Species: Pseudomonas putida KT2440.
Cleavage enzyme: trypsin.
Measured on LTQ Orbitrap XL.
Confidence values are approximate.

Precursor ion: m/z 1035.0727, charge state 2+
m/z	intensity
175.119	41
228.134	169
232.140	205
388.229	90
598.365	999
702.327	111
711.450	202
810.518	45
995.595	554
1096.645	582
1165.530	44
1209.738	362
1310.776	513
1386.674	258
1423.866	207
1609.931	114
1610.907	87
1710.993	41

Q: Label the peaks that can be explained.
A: y1 at 175.119; y4 at 388.229; y6 at 598.365; y7 at 711.450; y8 at 810.518; y10 at 995.595; y11 at 1096.645; y12 at 1209.738; y13 at 1310.776; y14 at 1423.866; y16 at 1609.931; b3 at 228.134

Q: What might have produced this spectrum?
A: GVAMTGELTLTGQVLPIGGVR
Conf.: secure

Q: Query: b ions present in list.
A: b3.

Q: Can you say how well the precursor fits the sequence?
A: A theoretical m/z of 1035.0748 puts the error at -2.0 ppm.